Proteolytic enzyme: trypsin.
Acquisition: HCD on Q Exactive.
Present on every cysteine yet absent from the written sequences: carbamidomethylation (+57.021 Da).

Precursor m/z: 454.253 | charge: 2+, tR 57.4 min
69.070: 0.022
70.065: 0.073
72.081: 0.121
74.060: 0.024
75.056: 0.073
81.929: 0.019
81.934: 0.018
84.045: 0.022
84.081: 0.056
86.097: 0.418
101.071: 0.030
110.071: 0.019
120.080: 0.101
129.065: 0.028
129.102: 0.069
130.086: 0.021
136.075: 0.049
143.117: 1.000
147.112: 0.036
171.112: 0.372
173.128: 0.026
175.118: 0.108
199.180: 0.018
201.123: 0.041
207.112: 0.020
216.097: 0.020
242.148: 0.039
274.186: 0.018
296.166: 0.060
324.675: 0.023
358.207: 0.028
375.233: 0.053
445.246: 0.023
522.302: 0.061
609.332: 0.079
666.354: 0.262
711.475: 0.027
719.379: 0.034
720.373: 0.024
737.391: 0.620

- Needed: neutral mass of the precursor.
  Result 906.491 Da; calc: (m/z − 1.00728) × 2.

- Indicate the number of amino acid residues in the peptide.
  It contains 9 residues.

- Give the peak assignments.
  y1 +R (175.12); y2 +V (274.19); y3 +T (375.23); y4 +F (522.30); y5 +S (609.33); y6 +G (666.35); y7 +A (737.39); b2 +GI (171.11); b3 +A (242.15); y3-NH3 (358.21); y5-H2O(2+) (296.17); y6-H2O(2+) (324.68); y7-H2O (719.38); a2 (143.12); precursor-H2O(2+) (445.25); int AG-CO (101.07); int AG (129.07); int TV-CO (173.13); int TV (201.12); int AGS (216.10); V immonium (72.08); T immonium (74.06); L/I immonium (86.10); F immonium (120.08)

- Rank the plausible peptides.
  #1 GIAGSFTVR 0.99

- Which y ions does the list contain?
  y1, y2, y3, y4, y5, y6 and y7.

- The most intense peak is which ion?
  It is a2 at m/z 143.117: the first 2 residues (GI), charge 1+, minus CO.